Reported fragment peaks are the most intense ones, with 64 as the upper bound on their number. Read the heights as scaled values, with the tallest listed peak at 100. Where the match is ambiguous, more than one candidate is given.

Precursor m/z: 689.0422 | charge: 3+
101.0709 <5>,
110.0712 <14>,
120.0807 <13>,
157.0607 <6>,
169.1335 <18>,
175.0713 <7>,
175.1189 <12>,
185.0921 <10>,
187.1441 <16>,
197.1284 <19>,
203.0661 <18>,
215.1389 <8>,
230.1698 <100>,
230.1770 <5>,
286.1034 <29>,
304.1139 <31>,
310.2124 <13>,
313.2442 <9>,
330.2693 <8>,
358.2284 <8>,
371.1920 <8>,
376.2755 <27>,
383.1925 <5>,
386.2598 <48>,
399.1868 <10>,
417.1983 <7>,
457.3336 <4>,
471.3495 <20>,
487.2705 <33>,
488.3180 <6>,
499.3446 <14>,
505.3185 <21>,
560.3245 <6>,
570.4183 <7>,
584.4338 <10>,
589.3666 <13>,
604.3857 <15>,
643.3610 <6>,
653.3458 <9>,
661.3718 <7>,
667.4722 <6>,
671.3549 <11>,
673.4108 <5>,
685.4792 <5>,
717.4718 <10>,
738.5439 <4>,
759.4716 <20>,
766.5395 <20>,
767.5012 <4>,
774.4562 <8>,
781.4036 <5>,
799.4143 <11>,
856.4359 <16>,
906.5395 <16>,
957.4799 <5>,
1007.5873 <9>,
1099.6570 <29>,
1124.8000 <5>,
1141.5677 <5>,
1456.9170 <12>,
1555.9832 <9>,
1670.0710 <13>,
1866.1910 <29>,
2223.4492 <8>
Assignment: [TMT6plex]-QEPSQGTTTFAVTSILR, probability 99%
Modifications: a TMT 6/10/11-plex tag on the N-terminus; Formula: C87[13C]4H150N23[15N]O30; Theoretical neutral mass: 2064.1054 Da; Source protein: Immunoglobulin heavy constant alpha 1 (IGHA1, P01876); Residues the ladder does not order: P3-S4, A11-V12, S14-L16
Fragment ions:
101.07  immonium Q
120.08  immonium F
175.12  y1
230.17  intact tag
358.23  b1
487.27  b2
488.32  y4
589.37  y5
643.36  a4
653.35  b4-H2O
671.35  b4
759.47  y7
781.40  b5-H2O
799.41  b5
856.44  b6
906.54  y8
957.48  b7
1007.59  y9
1141.57  b9-H2O

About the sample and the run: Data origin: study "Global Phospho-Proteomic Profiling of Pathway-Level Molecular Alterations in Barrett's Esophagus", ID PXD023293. Sample organism: Homo sapiens. The digest was prepared with trypsin. Source instrument: Q Exactive HF-X. The software merged each recognised isotope cluster into one peak at charge 1.